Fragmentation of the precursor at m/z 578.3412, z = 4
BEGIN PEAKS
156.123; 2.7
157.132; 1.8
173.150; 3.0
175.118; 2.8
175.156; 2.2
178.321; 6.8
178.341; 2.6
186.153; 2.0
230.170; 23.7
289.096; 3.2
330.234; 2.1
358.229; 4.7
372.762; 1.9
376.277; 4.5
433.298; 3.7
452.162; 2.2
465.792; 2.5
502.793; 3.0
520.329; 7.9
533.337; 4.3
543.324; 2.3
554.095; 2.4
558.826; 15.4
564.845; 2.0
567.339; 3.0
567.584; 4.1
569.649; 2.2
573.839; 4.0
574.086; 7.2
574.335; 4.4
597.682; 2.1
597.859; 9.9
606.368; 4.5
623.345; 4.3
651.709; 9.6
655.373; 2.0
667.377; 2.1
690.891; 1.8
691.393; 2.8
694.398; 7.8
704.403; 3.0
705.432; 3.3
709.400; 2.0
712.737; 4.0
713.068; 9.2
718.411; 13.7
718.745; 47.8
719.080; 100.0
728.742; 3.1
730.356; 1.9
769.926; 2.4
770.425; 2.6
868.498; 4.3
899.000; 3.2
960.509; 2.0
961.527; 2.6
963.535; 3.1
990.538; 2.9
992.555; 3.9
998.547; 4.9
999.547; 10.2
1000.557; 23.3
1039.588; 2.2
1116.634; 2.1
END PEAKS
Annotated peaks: 376.277 [y1 +K[+229.1629]], 433.298 [y2 +G], 520.329 [y3 +S], 533.337 [y6++ +TSK[+229.1629]], 597.859 [y7++ +E], 655.373 [y8++ +D], 690.891 [y9++ +A], 769.926 [y11++ +GT], 651.709 [y13+++ +GK[+229.1629]], 358.229 [b1 +[+229.1629]-Q], 465.792 [b5++], 1116.634 [b7 +AD], 558.826 [b7++], 623.345 [b8++ +E], 597.682 [b11+++ +TSK[+229.1629]], 330.234 [a1], 573.839 [p-H2O++++], 574.086 [p-NH3++++], 230.170 [whole tag], 574.335 [p-NH3++++ M+1], 691.393 [y9++ M+1], 770.425 [y11++ M+1]
Possible identities:
- [+229.1629]-QGK[+229.1629]GTADETSK[+229.1629]SGK[+229.1629] - very strong, 99%
Elemental formula: C87[13C]16H176N22[15N]4O32 | Theoretical neutral mass: 2309.3362 Da | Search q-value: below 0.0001 | Protein match: AP-2 complex subunit mu (AP2M1, Q96CW1) | Organism: Homo sapiens | Precursor neutral mass: 2309.336 Da | Residues the ladder does not order: G2-K3, G4-T5, T9-K11

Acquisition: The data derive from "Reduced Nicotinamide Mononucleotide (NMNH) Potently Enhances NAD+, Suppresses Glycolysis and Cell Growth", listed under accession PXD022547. organism=Homo sapiens. Sample conditions: material: cultured cells. Protein cleavage by trypsin. Data were collected with HCD fragmentation on Orbitrap Fusion Lumos.